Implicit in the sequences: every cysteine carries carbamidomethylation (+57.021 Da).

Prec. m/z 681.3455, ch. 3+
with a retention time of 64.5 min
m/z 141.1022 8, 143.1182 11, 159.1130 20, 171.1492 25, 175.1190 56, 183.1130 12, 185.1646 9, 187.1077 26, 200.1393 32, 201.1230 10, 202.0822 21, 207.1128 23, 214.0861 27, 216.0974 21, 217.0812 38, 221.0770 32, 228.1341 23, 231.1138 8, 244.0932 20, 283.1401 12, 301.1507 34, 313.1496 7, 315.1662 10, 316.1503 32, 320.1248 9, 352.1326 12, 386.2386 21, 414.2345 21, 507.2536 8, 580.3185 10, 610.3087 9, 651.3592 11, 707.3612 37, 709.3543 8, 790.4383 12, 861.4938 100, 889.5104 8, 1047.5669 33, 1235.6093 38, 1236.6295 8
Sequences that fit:
* VSNIVFM(+15.99)GMGEPLANYKR: 0.90
* VSNIVFMGM(+15.99)GEPLANYKR: 0.05
The doubt is over which residue is modified.
Modified residues: oxidation on M7; Monoisotopic mass: 2041.0125 Da; Explained intensity: 56%; Bond coverage: 9 of 17; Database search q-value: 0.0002; Source protein: Probable dual-specificity RNA methyltransferase RlmN (rlmN, A0A4Y4BAH4); Neutral mass: 2041.015 Da; Order not fixed by the main ion series: V1-S2, V5-M7, G8-M9, G10-E11, P12-L13, N15-K17
Ion assignments under the best match:
ion	m/z
y7	861.4938
y1	175.1190
y11	1235.6093
b3	301.1507
y9	1047.5669
int(NI-28)	200.1393
b2	187.1077
int(NI)	228.1341
int(SN)	202.0822
a4	386.2386
b4	414.2345
a2	159.1130
int(FM(+15.99)G)	352.1326
b3-18	283.1401
y5	651.3592
int(SNI)	315.1662
y4	580.3185

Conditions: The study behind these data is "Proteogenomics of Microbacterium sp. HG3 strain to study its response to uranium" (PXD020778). Sample species: Microbacterium sp. Sample conditions: strain: HG3. Cleaved with trypsin. Instrument for these spectra: Q Exactive HF.